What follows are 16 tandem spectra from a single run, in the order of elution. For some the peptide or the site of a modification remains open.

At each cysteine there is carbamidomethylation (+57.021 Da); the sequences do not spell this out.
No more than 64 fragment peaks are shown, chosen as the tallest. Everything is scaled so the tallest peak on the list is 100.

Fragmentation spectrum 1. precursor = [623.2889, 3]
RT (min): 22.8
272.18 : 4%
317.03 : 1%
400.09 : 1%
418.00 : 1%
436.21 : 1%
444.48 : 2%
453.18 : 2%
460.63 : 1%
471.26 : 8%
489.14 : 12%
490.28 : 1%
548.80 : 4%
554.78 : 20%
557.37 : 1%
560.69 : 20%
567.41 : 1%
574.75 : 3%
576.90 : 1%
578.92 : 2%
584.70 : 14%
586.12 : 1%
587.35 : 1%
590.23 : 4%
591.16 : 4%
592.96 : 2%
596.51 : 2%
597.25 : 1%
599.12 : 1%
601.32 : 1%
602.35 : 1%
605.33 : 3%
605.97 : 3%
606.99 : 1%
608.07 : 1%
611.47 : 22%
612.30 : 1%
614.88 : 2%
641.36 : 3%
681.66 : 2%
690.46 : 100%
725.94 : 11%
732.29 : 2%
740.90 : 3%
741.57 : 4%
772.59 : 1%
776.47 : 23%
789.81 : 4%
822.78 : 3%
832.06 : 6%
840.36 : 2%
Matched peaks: 272.18 y2; 554.78 y10²⁺; 690.46 y13²⁺; 725.94 y14²⁺; 776.47 y15²⁺; 840.36 y16²⁺; 560.69 y16³⁺; 489.14 b5; 641.36 y13-H3PO4²⁺; 789.81 b16-H2O²⁺; 490.28 b5 M+1
Rank 1: STQTAPSSAPSTGQKS[Phospho]PR
Estimated confidence: 90%
Backbone bonds with an ion: 6 of 17 | Measured neutral mass: 1866.845 Da

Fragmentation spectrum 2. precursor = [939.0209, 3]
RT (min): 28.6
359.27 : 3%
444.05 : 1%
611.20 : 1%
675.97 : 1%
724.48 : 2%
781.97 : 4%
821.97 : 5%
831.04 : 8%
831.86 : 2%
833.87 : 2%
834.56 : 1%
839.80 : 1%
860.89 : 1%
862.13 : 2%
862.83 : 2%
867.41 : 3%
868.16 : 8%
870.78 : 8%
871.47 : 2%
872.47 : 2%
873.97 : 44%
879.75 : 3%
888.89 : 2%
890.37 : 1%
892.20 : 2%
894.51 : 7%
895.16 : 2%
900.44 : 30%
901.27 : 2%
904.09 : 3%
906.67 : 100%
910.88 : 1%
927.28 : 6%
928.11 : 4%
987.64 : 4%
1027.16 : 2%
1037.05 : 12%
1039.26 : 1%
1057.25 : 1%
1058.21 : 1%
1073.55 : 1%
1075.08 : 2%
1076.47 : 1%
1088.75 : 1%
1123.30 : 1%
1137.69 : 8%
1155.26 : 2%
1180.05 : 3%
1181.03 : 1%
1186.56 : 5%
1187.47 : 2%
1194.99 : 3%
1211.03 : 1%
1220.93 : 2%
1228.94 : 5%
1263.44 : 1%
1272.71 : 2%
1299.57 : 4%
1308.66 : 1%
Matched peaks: 359.27 y3; 870.78 y15²⁺; 1186.56 y21²⁺; 1228.94 b22²⁺; 821.97 y15-H3PO4²⁺; 879.75 y16-H3PO4²⁺; 987.64 y18-H3PO4²⁺; 1137.69 y21-H3PO4²⁺; 1194.99 y22-H3PO4²⁺; 868.16 b17-H3PO4²⁺; 1180.05 b22-H3PO4²⁺; 906.67 precursor-H3PO4³⁺
Rank 1: AQEDGQDSEDGPRGGS[Phospho]S[Phospho]EELHDSPR
Estimated confidence: 65%
Next best: AQEDGQDS[Phospho]EDGPRGGSS[Phospho]EELHDSPR (confidence 20%); AQEDGQDS[Phospho]EDGPRGGS[Phospho]SEELHDSPR (confidence 10%)
The fragments leave the site open.
Measured neutral mass: 2814.041 Da

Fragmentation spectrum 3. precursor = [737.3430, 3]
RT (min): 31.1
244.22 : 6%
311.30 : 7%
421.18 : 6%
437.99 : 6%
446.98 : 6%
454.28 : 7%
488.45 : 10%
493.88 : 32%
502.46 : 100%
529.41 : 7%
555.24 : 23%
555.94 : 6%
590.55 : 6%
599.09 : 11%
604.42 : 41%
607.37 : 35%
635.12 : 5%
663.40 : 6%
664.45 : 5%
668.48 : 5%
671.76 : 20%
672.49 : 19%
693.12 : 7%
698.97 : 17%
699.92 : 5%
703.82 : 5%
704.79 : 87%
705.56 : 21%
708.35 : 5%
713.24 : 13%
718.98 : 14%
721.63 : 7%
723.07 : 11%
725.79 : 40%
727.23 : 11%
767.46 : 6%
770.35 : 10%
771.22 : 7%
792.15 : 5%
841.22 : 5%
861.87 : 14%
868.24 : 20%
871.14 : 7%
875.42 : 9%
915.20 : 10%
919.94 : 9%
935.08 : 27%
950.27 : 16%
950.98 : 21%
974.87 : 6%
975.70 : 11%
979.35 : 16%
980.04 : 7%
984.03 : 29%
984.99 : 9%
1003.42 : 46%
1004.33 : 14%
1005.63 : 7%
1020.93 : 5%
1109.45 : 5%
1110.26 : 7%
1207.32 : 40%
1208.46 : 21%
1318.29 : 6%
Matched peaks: 244.22 y2; 529.41 y5; 868.24 y8; 1110.26 y10; 1207.32 y11; 604.42 y11²⁺; 668.48 y12²⁺; 950.27 y17²⁺; 311.30 b3; 875.42 b8; 1003.42 b9; 502.46 b9²⁺; 607.37 b11²⁺; 671.76 b12²⁺; 841.22 b15²⁺; 984.03 b18²⁺; 454.28 y4-H2O; 713.24 y7-H3PO4; 770.35 y8-H3PO4; 1109.45 y11-H3PO4; 555.24 y11-H3PO4²⁺; 792.15 b15-H3PO4²⁺; 935.08 b18-H3PO4²⁺; 974.87 b18-H2O²⁺; 979.35 y9-H2O or y18-H3PO4²⁺; 704.79 precursor-H3PO4³⁺; 1004.33 b9 M+1; 1208.46 y11 M+1
Rank 1: GPRPPNQQQPIEGS[Phospho]DGVEPK
Estimated confidence: 90%
Backbone bonds with an ion: 8 of 19 | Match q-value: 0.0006 | Measured neutral mass: 2209.007 Da

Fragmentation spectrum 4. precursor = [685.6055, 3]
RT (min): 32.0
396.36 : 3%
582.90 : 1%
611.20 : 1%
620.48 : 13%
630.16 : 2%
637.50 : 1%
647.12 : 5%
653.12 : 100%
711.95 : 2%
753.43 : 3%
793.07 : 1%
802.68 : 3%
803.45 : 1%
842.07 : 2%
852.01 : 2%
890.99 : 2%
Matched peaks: 396.36 y6²⁺; 647.12 y10²⁺; 852.01 y13²⁺; 842.07 b14-H3PO4²⁺; 653.12 precursor-H3PO4³⁺
Rank 1: S[Phospho]GKVT[Phospho]EEEEDMKQEQK
Estimated confidence: 90%
Backbone bonds with an ion: 3 of 15 | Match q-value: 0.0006 | Measured neutral mass: 2053.795 Da

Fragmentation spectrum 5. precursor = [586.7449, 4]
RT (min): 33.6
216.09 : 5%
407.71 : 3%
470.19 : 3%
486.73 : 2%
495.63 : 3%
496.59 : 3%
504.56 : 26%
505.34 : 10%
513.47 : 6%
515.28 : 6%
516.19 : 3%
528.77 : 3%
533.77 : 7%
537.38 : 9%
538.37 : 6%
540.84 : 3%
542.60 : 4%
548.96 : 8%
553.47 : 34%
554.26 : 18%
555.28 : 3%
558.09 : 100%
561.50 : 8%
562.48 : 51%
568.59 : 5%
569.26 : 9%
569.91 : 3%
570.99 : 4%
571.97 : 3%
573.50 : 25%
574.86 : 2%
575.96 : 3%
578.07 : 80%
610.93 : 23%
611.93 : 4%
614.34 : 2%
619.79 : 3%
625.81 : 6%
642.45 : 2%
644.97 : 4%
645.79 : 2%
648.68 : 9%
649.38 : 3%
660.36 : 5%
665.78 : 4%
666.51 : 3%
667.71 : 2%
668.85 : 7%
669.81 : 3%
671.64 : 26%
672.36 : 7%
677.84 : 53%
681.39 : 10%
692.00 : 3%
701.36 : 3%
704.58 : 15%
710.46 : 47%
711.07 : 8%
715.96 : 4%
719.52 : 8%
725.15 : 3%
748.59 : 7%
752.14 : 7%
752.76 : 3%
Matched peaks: 614.34 y5; 701.36 y6; 610.93 y11²⁺; 710.46 y18³⁺; 216.09 b2; 470.19 b4; 548.96 b14³⁺; 677.84 y18-H3PO4³⁺
Rank 1: TNS[Phospho]SDSERS[Phospho]PDLGHSTQIPR
Estimated confidence: 30%
Next best: TNSS[Phospho]DSERS[Phospho]PDLGHSTQIPR (confidence 20%); TNSSDS[Phospho]ERS[Phospho]PDLGHSTQIPR (confidence 15%); TNS[Phospho]S[Phospho]DSERSPDLGHSTQIPR (confidence 10%)
The fragments leave the site open.
Measured neutral mass: 2342.950 Da

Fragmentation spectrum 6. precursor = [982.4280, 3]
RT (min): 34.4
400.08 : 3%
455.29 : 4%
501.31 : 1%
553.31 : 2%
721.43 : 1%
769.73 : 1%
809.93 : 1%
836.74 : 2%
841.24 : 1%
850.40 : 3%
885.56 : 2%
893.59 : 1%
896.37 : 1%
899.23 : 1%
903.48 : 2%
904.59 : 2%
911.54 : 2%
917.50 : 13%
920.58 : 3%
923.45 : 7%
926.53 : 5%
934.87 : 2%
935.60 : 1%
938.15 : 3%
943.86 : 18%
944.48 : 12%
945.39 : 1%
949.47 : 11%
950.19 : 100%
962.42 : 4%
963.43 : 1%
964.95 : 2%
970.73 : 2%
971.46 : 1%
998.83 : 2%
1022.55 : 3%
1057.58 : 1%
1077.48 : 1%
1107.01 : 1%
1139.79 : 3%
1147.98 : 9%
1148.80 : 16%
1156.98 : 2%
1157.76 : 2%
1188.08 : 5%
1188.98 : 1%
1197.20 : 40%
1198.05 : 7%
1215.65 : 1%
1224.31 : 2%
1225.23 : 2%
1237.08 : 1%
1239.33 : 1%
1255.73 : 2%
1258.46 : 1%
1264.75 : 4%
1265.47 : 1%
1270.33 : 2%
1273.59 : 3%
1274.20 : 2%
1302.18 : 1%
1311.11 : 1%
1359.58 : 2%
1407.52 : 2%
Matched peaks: 400.08 y3; 962.42 y8; 1197.20 y21²⁺; 949.47 y25³⁺; 903.48 b8; 944.48 y8-H2O; 1147.98 y21-H3PO4²⁺; 455.29 b5-H3PO4; 850.40 b16-H3PO4²⁺; 1264.75 b23-H2O²⁺; 1148.80 y20²⁺ or y10; 950.19 precursor-H3PO4³⁺; 904.59 b8 M+1; 945.39 y8-H2O M+1; 963.43 y8 M+1
Rank 1: VKS[Phospho]GTPPRPGS[Phospho]VTNMQADECTATPQR
Estimated confidence: 30%
Next best: VKSGT[Phospho]PPRPGS[Phospho]VTNMQADECTATPQR (confidence 30%); VKS[Phospho]GTPPRPGSVT[Phospho]NMQADECTATPQR (confidence 15%); VKSGT[Phospho]PPRPGSVT[Phospho]NMQADECTATPQR (confidence 15%)
The fragments leave the site open.
Measured neutral mass: 2944.262 Da

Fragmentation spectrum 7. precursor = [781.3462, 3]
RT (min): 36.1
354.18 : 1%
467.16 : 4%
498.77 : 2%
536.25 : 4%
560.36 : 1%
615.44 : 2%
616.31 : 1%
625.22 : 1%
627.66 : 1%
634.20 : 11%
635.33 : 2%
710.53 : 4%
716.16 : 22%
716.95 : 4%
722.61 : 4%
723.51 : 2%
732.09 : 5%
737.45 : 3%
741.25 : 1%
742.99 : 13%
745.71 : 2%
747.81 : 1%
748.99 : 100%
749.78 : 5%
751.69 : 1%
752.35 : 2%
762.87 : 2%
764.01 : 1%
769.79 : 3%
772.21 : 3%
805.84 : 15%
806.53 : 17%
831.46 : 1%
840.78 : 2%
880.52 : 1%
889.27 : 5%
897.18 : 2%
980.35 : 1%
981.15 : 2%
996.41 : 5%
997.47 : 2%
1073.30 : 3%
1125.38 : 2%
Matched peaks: 996.41 y9; 805.84 y14²⁺; 889.27 y15²⁺; 732.09 b5; 722.61 b11²⁺; 840.78 y15-H3PO4²⁺; 897.18 y16-H3PO4²⁺; 634.20 b5-H3PO4; 752.35 b13-H3PO4²⁺; 748.99 precursor-H3PO4³⁺; 635.33 b5-H3PO4 M+1; 997.47 y9 M+1
Rank 1: RQS[Phospho]IS[Phospho]PPYKEPSAYQSSTR
Estimated confidence: 99%
Backbone bonds with an ion: 4 of 18 | Measured neutral mass: 2341.017 Da

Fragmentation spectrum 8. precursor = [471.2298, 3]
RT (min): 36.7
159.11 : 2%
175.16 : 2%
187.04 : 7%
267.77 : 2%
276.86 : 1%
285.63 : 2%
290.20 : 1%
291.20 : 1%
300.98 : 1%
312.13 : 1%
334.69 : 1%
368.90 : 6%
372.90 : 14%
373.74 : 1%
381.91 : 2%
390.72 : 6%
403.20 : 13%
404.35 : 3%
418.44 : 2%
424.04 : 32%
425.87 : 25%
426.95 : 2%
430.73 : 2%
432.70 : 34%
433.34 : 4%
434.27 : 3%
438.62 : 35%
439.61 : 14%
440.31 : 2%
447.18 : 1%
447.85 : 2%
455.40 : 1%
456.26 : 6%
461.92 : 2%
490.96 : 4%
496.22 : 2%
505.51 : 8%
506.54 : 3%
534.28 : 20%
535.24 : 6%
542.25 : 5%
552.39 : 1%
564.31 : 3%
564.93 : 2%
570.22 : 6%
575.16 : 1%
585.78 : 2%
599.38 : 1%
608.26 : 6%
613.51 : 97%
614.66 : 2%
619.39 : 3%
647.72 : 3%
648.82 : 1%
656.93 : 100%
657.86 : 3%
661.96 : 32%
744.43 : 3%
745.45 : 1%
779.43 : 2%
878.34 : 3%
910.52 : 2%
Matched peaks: 403.20 y3; 534.28 y4; 267.77 y4²⁺; 744.43 y6; 372.90 y6²⁺; 613.51 y10²⁺; 656.93 y11²⁺; 187.04 b2; 878.34 b8; 505.51 b9²⁺; 619.39 b11²⁺; 285.63 b6-H3PO4²⁺; 390.72 b8-H3PO4²⁺; 456.26 b9-H3PO4²⁺; 438.62 precursor-H3PO4³⁺; 404.35 y3 M+1; 535.24 y4 M+1; 745.45 y6 M+1
Rank 1: VSGRT[Phospho]SPLMLDR
Estimated confidence: 55%
Next best: VSGRTS[Phospho]PLMLDR (confidence 45%)
The fragments leave the site open.
Measured neutral mass: 1410.668 Da

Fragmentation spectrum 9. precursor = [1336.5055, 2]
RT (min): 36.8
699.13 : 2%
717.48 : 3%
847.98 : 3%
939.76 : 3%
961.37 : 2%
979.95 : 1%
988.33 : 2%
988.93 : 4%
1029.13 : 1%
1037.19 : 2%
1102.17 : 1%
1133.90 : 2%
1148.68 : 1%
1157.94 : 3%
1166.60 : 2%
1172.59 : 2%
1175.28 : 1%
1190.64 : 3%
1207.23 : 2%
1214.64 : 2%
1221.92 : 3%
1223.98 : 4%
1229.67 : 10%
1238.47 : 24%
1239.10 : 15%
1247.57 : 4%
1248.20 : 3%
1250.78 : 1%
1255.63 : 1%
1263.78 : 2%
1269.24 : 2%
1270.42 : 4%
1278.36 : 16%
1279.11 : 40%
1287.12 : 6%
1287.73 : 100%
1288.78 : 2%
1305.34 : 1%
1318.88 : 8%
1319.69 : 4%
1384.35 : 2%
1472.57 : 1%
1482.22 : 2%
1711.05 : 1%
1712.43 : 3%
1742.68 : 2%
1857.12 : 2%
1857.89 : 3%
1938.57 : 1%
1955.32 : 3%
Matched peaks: 717.48 y6; 961.37 y8; 1190.64 y10; 1223.98 y20²⁺; 1955.32 b16; 988.33 y16-H3PO4²⁺; 1269.24 b11-H3PO4; 1384.35 b12-H3PO4; 1157.94 b20-H3PO4²⁺; 1287.73 precursor-H3PO4²⁺
Rank 1: [Gln->pyro-Glu]-QNGSNDS[Phospho]DRYS[Phospho]DNDEDSKIELK
Estimated confidence: 65%
Next best: [Gln->pyro-Glu]-QNGS[Phospho]NDSDRYS[Phospho]DNDEDSKIELK (confidence 20%); [Gln->pyro-Glu]-QNGSNDSDRY[Phospho]S[Phospho]DNDEDSKIELK (confidence 10%)
The fragments leave the site open.
Measured neutral mass: 2670.996 Da

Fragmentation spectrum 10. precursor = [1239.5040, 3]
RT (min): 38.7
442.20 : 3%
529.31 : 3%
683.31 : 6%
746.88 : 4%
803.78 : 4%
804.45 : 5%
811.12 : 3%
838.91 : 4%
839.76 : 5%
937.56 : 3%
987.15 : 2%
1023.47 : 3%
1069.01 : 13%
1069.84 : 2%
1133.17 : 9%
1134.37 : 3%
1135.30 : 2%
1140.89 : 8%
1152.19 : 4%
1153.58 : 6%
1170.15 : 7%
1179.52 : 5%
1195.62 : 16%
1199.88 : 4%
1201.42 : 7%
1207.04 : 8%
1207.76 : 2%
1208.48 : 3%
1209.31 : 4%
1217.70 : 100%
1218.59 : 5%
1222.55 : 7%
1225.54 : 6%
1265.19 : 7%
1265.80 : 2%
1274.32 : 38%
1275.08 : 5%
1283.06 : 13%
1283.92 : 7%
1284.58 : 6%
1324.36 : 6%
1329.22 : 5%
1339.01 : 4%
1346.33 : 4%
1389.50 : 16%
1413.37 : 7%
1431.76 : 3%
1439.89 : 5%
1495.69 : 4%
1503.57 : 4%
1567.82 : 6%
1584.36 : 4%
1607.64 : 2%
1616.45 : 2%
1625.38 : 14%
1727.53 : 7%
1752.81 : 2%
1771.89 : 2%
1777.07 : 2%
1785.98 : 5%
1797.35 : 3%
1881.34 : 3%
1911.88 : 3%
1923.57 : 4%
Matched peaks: 803.78 y13²⁺; 1069.01 y18²⁺; 1133.17 y19²⁺; 1217.70 y21²⁺; 1274.32 y22²⁺; 1389.50 y24²⁺; 1439.89 y25²⁺; 1503.57 y26²⁺; 1567.82 y27²⁺; 1625.38 y28²⁺; 1140.89 y30³⁺; 1785.98 b32²⁺; 1179.52 y10-H2O; 1023.47 b10-H2O; 838.91 b16-H2O²⁺; 1207.04 precursor-H3PO4³⁺
Rank 1: [Gln->pyro-Glu]-QADVADQQTTELPAENGETENQS[Phospho]PAS[Phospho]EEEKEAK
Estimated confidence: 80%
Next best: [Gln->pyro-Glu]-QADVADQQTTELPAENGET[Phospho]ENQS[Phospho]PASEEEKEAK (confidence 5%)
The fragments leave the site open.
Measured neutral mass: 3715.490 Da

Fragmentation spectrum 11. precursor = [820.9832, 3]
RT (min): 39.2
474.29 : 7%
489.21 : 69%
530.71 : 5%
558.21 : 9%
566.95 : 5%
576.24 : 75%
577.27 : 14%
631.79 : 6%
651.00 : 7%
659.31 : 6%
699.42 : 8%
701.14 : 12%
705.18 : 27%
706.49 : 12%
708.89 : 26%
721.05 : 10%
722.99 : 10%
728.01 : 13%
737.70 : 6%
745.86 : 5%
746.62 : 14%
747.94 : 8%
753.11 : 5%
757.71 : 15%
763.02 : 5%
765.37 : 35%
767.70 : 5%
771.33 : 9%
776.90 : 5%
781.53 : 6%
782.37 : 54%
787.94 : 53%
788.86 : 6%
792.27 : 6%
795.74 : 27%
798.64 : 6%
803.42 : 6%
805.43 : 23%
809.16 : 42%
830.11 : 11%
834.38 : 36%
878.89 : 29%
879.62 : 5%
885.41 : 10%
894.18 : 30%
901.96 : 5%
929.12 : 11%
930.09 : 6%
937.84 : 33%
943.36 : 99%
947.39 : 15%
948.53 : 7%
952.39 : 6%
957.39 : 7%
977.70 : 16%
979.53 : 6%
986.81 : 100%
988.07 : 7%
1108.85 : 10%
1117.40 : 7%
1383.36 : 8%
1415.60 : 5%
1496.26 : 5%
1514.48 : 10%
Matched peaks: 489.21 y4; 576.24 y5; 705.18 y6; 834.38 y7; 947.39 y8; 474.29 y8²⁺; 530.71 y9²⁺; 631.79 y11²⁺; 901.96 y15²⁺; 659.31 b5; 701.14 b11²⁺; 1514.48 b12; 757.71 b12²⁺; 878.89 b14²⁺; 943.36 b15²⁺; 986.81 b16²⁺; 558.21 y5-H2O; 957.39 y16-H2O²⁺; 1117.40 y19-H3PO4²⁺; 1383.36 b11-H2O; 708.89 b12-H3PO4²⁺; 765.37 b13-H3PO4²⁺; 805.43 b13-H2O²⁺; 830.11 b14-H3PO4²⁺; 937.84 b16-H3PO4²⁺; 787.94 precursor-H3PO4³⁺; 577.27 y5 M+1; 948.53 y8 M+1
Rank 1: EREDES[Phospho]EDESDILEESPCGR
Estimated confidence: 70%
Next best: EREDESEDES[Phospho]DILEESPCGR (confidence 30%)
The fragments leave the site open.
Measured neutral mass: 2459.928 Da

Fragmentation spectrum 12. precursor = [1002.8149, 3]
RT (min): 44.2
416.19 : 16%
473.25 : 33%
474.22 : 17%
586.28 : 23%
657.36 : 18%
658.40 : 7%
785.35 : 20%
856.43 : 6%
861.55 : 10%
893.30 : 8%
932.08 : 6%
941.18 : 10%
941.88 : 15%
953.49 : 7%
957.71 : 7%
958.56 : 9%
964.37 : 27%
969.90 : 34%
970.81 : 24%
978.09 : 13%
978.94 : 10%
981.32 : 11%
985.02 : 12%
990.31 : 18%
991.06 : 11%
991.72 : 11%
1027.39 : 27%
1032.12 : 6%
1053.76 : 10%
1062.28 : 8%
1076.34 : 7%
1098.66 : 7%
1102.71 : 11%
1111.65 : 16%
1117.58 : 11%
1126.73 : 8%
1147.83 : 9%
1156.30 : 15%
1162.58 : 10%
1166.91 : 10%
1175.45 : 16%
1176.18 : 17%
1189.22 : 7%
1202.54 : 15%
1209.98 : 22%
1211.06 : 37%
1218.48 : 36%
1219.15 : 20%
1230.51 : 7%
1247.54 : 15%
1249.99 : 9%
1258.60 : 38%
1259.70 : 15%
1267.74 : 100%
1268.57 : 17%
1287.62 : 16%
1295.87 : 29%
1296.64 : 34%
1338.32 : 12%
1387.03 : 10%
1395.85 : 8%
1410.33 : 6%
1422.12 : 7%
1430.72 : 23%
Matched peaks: 473.25 y5; 586.28 y6; 657.36 y7; 785.35 y8; 856.43 y9; 1098.66 y21²⁺; 861.55 b16²⁺; 990.31 b18²⁺; 1111.65 b21²⁺; 1175.45 b22²⁺; 1211.06 b23²⁺; 1267.74 b24²⁺; 953.49 y10-NH3; 1126.73 b22-H3PO4²⁺; 1218.48 b24-H3PO4²⁺; 1258.60 b24-H2O²⁺; 416.19 y4 or b4; 941.88 y18²⁺ or b18-H3PO4²⁺; 1027.39 y11 or b20-H3PO4²⁺; 1202.54 b23-NH3²⁺ or b23-H2O²⁺; 1247.54 y24²⁺ or b25-H3PO4²⁺; 1430.72 b28²⁺ or y28-H2O²⁺; 658.40 y7 M+1
Rank 1: KSAEPLANTVLAS[Phospho]ETEEEGNAQALGPTAK
Estimated confidence: 35%
Next best: KS[Phospho]AEPLANTVLASETEEEGNAQALGPTAK (confidence 25%); KSAEPLANT[Phospho]VLASETEEEGNAQALGPTAK (confidence 25%); KSAEPLANTVLASET[Phospho]EEEGNAQALGPTAK (confidence 15%)
The fragments leave the site open.
Measured neutral mass: 3005.423 Da

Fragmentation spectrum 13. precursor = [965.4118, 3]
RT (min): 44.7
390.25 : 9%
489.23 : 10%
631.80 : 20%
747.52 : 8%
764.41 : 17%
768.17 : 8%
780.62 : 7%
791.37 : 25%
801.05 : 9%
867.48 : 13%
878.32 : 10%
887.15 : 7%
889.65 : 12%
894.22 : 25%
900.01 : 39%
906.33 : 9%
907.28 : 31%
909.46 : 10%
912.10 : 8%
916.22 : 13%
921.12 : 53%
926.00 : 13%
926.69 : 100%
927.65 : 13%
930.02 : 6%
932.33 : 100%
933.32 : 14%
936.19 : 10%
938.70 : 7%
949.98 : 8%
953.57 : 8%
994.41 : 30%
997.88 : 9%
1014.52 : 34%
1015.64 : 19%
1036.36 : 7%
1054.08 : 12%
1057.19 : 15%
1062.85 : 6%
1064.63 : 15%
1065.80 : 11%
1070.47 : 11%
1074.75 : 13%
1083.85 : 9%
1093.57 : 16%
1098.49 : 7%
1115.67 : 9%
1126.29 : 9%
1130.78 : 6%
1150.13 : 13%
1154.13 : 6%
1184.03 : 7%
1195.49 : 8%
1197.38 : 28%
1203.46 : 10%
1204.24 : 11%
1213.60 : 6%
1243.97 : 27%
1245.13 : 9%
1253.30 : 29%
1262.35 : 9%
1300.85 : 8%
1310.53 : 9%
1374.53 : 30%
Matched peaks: 390.25 y3; 489.23 y4; 747.52 y6; 907.28 y7; 1036.36 y8; 1262.35 y10; 631.80 y10²⁺; 906.33 y14²⁺; 1014.52 y16²⁺; 1093.57 y18²⁺; 1150.13 y19²⁺; 780.62 b8; 867.48 b9; 930.02 b17²⁺; 994.41 b18²⁺; 1074.75 b19²⁺; 1203.46 b21²⁺; 1253.30 b22²⁺; 1310.53 b23²⁺; 1374.53 b24²⁺; 768.17 b15-H3PO4²⁺; 921.12 b17-H2O²⁺; 1204.24 b22-H3PO4²⁺; 1243.97 b22-H2O²⁺; 932.33 precursor-H3PO4³⁺
Rank 1: RLAALALASSENS[Phospho]ST[Phospho]PEECEEVNEK
Estimated confidence: 35%
Next best: RLAALALASSENSS[Phospho]T[Phospho]PEECEEVNEK (confidence 35%); RLAALALASSENS[Phospho]S[Phospho]TPEECEEVNEK (confidence 20%)
The fragments leave the site open.
Measured neutral mass: 2893.214 Da

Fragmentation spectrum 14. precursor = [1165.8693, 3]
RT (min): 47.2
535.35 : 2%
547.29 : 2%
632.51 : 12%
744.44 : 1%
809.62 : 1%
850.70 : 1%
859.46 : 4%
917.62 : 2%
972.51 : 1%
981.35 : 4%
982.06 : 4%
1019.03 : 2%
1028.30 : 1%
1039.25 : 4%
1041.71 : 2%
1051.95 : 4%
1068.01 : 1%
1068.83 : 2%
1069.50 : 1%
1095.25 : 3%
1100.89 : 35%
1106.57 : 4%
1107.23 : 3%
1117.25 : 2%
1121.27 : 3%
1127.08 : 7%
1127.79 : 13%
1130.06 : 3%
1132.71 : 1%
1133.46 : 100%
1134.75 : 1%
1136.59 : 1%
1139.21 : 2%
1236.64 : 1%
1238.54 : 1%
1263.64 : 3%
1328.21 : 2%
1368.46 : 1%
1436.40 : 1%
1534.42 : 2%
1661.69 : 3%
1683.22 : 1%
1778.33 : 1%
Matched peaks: 547.29 y5; 535.35 y10²⁺; 1263.64 y12; 632.51 y12²⁺; 859.46 y17²⁺; 981.35 y19²⁺; 1039.25 y20²⁺; 1661.69 b30²⁺; 1133.46 precursor-H3PO4³⁺
Rank 1: FPVREDLS[Phospho]DVT[Phospho]DEDTGPAQPPPPSKLPGAFR
Estimated confidence: 90%
Backbone bonds with an ion: 7 of 30 | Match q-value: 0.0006 | Measured neutral mass: 3494.586 Da

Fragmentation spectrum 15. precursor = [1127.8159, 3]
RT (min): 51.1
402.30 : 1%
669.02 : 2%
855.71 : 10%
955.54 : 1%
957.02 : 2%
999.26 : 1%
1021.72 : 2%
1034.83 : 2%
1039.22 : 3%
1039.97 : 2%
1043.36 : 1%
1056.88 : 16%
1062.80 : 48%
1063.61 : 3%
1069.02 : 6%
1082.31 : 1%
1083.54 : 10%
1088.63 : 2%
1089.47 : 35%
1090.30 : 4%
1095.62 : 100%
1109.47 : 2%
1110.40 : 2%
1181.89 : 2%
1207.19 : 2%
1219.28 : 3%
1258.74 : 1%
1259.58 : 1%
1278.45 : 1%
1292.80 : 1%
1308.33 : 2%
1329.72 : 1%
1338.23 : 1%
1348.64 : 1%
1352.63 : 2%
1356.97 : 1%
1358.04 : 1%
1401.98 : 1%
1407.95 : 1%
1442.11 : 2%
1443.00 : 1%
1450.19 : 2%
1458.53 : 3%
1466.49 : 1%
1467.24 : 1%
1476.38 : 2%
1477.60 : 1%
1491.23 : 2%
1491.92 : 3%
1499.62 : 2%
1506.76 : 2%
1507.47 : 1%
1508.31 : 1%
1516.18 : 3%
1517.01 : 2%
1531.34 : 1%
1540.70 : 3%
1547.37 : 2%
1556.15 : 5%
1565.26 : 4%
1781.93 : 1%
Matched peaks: none
Rank 1: unassigned
Measured neutral mass: 3380.426 Da

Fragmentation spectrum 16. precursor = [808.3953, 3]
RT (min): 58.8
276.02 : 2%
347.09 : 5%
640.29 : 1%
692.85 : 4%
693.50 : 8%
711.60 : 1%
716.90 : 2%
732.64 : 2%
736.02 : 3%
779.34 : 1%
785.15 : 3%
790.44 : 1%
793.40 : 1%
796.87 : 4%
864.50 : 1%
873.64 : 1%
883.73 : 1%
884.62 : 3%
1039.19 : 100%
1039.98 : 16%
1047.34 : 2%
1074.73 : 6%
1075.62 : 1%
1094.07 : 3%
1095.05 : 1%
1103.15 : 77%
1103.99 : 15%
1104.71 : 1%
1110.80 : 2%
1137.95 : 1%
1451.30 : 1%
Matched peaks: 1039.19 y18²⁺; 693.50 y18³⁺; 1074.73 y19²⁺; 1103.15 y20²⁺; 736.02 y20³⁺; 785.15 y21³⁺; 347.09 b4; 1094.07 y20-H2O²⁺
Rank 1: AFGAPNVVEDEIDQYLSKQDGK
Estimated confidence: 60%
Measured neutral mass: 2422.164 Da

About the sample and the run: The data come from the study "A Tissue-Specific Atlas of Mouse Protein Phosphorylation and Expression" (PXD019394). The specimen is from Mus musculus. Recorded for this sample: run type: fraction series; material: testis; extract: phosphopeptides, SCX-IMAC enrichment; fraction: 9. Proteins were proteolysed with trypsin. Fragmentation was carried out by CID, with LTQ Orbitrap as the instrument. Fragments were measured at unit resolution, so match them within 0.5 m/z.